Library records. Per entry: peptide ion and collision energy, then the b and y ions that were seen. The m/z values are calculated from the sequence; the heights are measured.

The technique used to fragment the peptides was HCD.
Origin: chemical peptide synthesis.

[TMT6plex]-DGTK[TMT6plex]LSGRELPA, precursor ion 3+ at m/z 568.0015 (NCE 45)
<pre>
	m=187.11;h=100 y2
	m=300.19;h=2 y3
	m=345.20;h=39 b1
	m=402.22;h=6 b2
	m=430.77;h=26 b4++
	m=487.31;h=17 b5++
	m=503.27;h=8 b3
	m=530.82;h=14 b6++
	m=559.33;h=16 b7++
	m=585.34;h=4 y5
	m=600.37;h=5 y9++
	m=642.36;h=7 y6
	m=679.40;h=44 y11++
	m=701.91;h=5 b9++
	m=729.39;h=14 y7
	m=842.47;h=8 y8
</pre>

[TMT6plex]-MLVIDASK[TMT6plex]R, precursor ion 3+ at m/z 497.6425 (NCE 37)
<pre>
	m=175.12;h=19 y1
	m=310.21;h=2 y3++
	m=345.73;h=100 y4++
	m=361.21;h=15 b1
	m=403.24;h=2 y5++
	m=459.78;h=2 y6++
	m=474.29;h=22 b2
	m=509.32;h=4 y7++
	m=565.86;h=8 y8++
	m=573.36;h=28 b3
	m=658.90;h=6 b8++
	m=686.45;h=5 b4
	m=690.45;h=3 y4
	m=801.47;h=28 b5
	m=805.47;h=4 y5
	m=872.51;h=2 b6
	m=918.56;h=4 y6
	m=1017.63;h=3 y7
</pre>

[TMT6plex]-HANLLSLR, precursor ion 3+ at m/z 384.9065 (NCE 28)
<pre>
	m=175.12;h=30 y1
	m=184.12;h=18 b1++
	m=219.64;h=10 b2++
	m=244.66;h=1 y4++
	m=276.66;h=100 b3++
	m=288.20;h=8 y2
	m=333.20;h=13 b4++
	m=367.23;h=76 b1
	m=375.24;h=98 y3
	m=438.27;h=27 b2
	m=488.32;h=72 y4
	m=552.31;h=56 b3
	m=601.40;h=23 y5
	m=665.39;h=14 b4
	m=715.45;h=9 y6
	m=786.48;h=2 y7
</pre>

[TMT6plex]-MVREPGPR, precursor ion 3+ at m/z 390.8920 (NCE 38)
<pre>
	m=175.12;h=40 y1
	m=213.63;h=13 y4++
	m=272.17;h=11 y2
	m=308.69;h=41 b3++
	m=329.19;h=25 y3
	m=356.20;h=2 y6++
	m=361.21;h=39 b1
	m=373.22;h=19 b4++
	m=405.73;h=8 y7++
	m=421.74;h=5 b5++
	m=426.25;h=100 y4
	m=450.25;h=49 b6++
	m=460.28;h=27 b2
	m=498.78;h=6 b7++
	m=555.29;h=11 y5
</pre>

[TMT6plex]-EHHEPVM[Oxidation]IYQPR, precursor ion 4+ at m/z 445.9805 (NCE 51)
<pre>
	m=175.12;h=33 y1
	m=248.64;h=2 b2++
	m=272.17;h=20 y2
	m=287.15;h=4 b5+++
	m=317.17;h=24 b3++
	m=359.21;h=49 b1
	m=381.69;h=28 b4++
	m=400.23;h=8 y3
	m=430.22;h=29 b5++
	m=479.75;h=2 b6++
	m=496.27;h=100 b2
	m=563.29;h=10 y4
	m=633.33;h=13 b3
	m=676.38;h=2 y5
	m=762.37;h=11 b4
</pre>

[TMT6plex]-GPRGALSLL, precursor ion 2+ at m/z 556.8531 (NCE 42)
<pre>
	m=132.10;h=28 y1
	m=245.19;h=24 y2
	m=287.19;h=16 b1
	m=299.19;h=12 b4++
	m=334.71;h=21 b5++
	m=391.25;h=26 b6++
	m=434.76;h=100 b7++
	m=491.31;h=25 b8++
	m=540.35;h=4 b3
	m=597.37;h=4 b4
	m=668.40;h=10 b5
	m=781.49;h=11 b6
	m=826.51;h=9 y8
	m=868.52;h=30 b7
	m=981.60;h=3 b8
</pre>

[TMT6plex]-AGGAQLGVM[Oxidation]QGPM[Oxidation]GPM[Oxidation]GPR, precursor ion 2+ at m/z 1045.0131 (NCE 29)
<pre>
	m=301.21;h=50 b1
	m=329.19;h=17 y3
	m=358.23;h=17 b2
	m=415.25;h=17 b3
	m=486.29;h=50 b4
	m=614.35;h=83 b5
	m=727.43;h=100 b6
	m=784.45;h=50 b7
	m=883.52;h=83 b8
	m=931.41;h=17 y9
	m=1030.56;h=17 b9
	m=1158.61;h=17 b10
	m=1215.64;h=17 b11
	m=1362.60;h=17 y13
</pre>

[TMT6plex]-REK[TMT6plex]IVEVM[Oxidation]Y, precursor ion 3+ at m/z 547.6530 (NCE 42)
<pre>
	m=182.08;h=15 y1
	m=329.12;h=3 y2
	m=386.27;h=5 b1
	m=436.79;h=6 b3++
	m=493.33;h=16 b4++
	m=515.31;h=5 b2
	m=542.87;h=22 b5++
	m=607.39;h=100 b6++
	m=656.92;h=9 b7++
	m=985.66;h=2 b4
	m=1213.77;h=6 b6
</pre>

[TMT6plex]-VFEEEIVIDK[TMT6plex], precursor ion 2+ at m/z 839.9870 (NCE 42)
<pre>
	m=329.24;h=64 b1
	m=376.28;h=100 y1
	m=476.31;h=23 b2
	m=491.30;h=29 y2
	m=604.39;h=23 y3
	m=605.35;h=30 b3
	m=703.46;h=20 y4
	m=734.39;h=33 b4
	m=816.54;h=8 y5
	m=863.43;h=78 b5
	m=945.58;h=5 y6
	m=976.52;h=30 b6
	m=1074.62;h=3 y7
	m=1075.59;h=13 b7
	m=1188.67;h=3 b8
	m=1303.70;h=2 b9
	m=1350.74;h=3 y9
</pre>

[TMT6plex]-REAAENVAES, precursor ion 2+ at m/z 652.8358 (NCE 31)
<pre>
	m=106.05;h=1 y1
	m=235.09;h=3 y2
	m=306.13;h=3 y3
	m=386.27;h=2 b1
	m=393.72;h=9 b5++
	m=450.74;h=30 b6++
	m=500.27;h=50 b7++
	m=515.31;h=2 b2
	m=535.79;h=70 b8++
	m=600.31;h=100 b9++
	m=657.39;h=1 b4
	m=786.43;h=5 b5
	m=900.47;h=9 b6
	m=999.54;h=9 b7
	m=1070.58;h=9 b8
</pre>

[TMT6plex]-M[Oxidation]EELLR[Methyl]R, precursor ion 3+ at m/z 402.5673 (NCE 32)
<pre>
	m=173.12;h=4 y2++
	m=175.12;h=69 y1
	m=229.66;h=8 y3++
	m=286.21;h=100 y4++
	m=345.24;h=7 y2
	m=350.73;h=47 y5++
	m=377.21;h=9 b1
	m=415.25;h=35 y6++
	m=458.32;h=7 y3
	m=506.25;h=16 b2
	m=516.29;h=4 b6++
	m=635.29;h=13 b3
	m=748.37;h=5 b4
	m=829.49;h=3 y6
</pre>

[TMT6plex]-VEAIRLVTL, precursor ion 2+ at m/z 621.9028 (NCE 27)
<pre>
	m=132.10;h=3 y1
	m=233.15;h=52 y2
	m=329.24;h=58 b1
	m=399.76;h=63 b5++
	m=456.30;h=14 b6++
	m=458.28;h=36 b2
	m=505.83;h=67 b7++
	m=529.32;h=15 b3
	m=556.36;h=100 b8++
	m=601.40;h=13 y5
	m=642.40;h=8 b4
	m=714.49;h=4 y6
	m=785.52;h=22 y7
	m=914.57;h=28 y8
</pre>

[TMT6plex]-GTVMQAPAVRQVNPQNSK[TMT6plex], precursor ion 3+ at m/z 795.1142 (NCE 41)
<pre>
	m=287.19;h=38 b1
	m=376.28;h=54 y1
	m=388.24;h=85 b2
	m=401.73;h=9 y5++
	m=463.31;h=44 y2
	m=487.31;h=94 b3
	m=577.35;h=52 y3
	m=618.35;h=76 b4
	m=620.86;h=24 b10++
	m=684.88;h=5 b11++
	m=705.41;h=20 y4
	m=746.41;h=100 b5
	m=783.95;h=20 y12++
	m=791.44;h=25 b13++
	m=802.46;h=94 y5
	m=817.44;h=100 b6
	m=819.47;h=21 y13++
	m=883.50;h=9 y14++
	m=904.00;h=5 b15++
	m=916.50;h=21 y6
	m=949.02;h=9 y15++
	m=961.02;h=5 b16++
	m=985.53;h=22 b8
	m=998.55;h=11 y16++
	m=1015.57;h=9 y7
	m=1084.60;h=9 b9
	m=1143.63;h=6 y8
	m=1368.76;h=5 b11
</pre>

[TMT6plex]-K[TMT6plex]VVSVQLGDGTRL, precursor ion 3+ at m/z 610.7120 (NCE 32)
<pre>
	m=132.10;h=2 y1
	m=288.20;h=1 y2
	m=294.22;h=18 b1++
	m=343.75;h=39 b2++
	m=389.25;h=1 y3
	m=393.29;h=61 b3++
	m=430.24;h=2 y8++
	m=436.80;h=55 b4++
	m=446.27;h=95 y4
	m=486.34;h=39 b5++
	m=550.37;h=98 b6++
	m=561.30;h=5 y5
	m=587.43;h=4 b1
	m=606.91;h=36 b7++
	m=618.32;h=41 y6
	m=635.42;h=12 b8++
	m=686.50;h=3 b2
	m=692.93;h=100 b9++
	m=721.44;h=8 b10++
	m=731.40;h=24 y7
	m=771.97;h=6 b11++
	m=785.56;h=4 b3
	m=859.46;h=19 y8
	m=872.60;h=4 b4
	m=958.53;h=6 y9
	m=971.67;h=4 b5
	m=1045.56;h=20 y10
	m=1099.72;h=2 b6
	m=1144.63;h=7 y11
	m=1243.70;h=3 y12
</pre>